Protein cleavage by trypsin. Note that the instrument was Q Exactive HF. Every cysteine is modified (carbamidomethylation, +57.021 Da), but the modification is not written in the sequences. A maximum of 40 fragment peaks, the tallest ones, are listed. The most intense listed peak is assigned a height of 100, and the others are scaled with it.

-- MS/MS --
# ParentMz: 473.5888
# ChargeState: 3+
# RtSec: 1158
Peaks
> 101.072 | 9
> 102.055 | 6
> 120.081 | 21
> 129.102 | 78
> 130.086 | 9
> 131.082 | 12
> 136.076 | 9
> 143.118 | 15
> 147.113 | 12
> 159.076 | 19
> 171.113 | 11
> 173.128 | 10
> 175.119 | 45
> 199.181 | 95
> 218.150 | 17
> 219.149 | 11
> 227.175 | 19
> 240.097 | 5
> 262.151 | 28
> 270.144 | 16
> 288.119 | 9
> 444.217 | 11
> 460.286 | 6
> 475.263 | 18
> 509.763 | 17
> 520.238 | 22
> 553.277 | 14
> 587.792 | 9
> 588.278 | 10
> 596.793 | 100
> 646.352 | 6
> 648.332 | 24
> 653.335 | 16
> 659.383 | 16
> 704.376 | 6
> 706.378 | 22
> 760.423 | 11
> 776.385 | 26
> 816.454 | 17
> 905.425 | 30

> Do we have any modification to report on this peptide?
Modifications to report: none.

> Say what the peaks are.
175.119 = y1+ +R, 262.151 = y2+ +S, 520.238 = y4+ +EE, 648.332 = y5+ +K, 776.385 = y6+ +Q, 905.425 = y7+ +E, 509.763 = y8++ +I, 553.277 = y9++ +S, 596.793 = y10++ +S, 653.335 = y11++ +I, 227.175 = b2+ +II, 444.217 = y7-H2O++, 587.792 = y10-H2O++, 588.278 = y10-NH3++, 199.181 = a2+, 101.072 = imm Q, 102.055 = imm E

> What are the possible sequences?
{"IISSIEQKEESR": 0.99}

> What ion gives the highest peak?
At m/z 596.793: y10++, corresponding to the last 10 residues (SSIEQKEESR), charge 2+.

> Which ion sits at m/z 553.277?
It is y9++ at m/z 553.277: the last 9 residues (SIEQKEESR), charge 2+.

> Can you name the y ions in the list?
y1, y2, y4, y5, y6, y7, y8, y9, y10 and y11.

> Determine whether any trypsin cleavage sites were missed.
1, on the C-terminal side of K8.